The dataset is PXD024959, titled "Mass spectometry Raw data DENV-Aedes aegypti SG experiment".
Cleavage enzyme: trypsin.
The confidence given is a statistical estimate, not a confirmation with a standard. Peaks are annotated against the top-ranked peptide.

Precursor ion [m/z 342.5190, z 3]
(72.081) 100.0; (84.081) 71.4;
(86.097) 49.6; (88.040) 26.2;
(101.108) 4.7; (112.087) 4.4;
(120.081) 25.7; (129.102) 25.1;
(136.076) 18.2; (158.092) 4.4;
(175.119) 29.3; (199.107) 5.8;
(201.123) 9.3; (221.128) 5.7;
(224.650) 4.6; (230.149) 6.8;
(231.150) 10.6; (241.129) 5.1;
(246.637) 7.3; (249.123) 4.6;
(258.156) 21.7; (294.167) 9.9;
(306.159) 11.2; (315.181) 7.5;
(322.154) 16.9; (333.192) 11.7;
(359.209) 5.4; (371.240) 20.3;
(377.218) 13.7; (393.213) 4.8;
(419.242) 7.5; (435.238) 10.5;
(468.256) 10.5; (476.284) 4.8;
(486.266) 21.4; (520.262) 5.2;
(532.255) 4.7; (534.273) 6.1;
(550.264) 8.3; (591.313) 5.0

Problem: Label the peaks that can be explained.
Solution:
175.119  y1
322.154  y2
435.238  y3
550.264  y4
230.149  b2
377.218  b3
476.284  b4
591.313  b5
158.092  y1-17
258.156  y2-64
371.240  y3-64
486.266  y4-64
532.255  y4-18
359.209  b3-18
101.108  a1
221.128  internal TF-28
249.123  internal TF
72.081  V immonium
84.081  K-17 immonium
86.097  L/I immonium
88.040  D immonium
112.087  R-17 immonium
120.081  F immonium

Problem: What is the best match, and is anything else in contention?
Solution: KTFVDLM[Oxidation]R - 99%

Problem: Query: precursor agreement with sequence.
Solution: The calculated m/z comes out at 342.5198, for an error of -2.3 ppm.

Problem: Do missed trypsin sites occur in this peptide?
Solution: n = 1; after K1.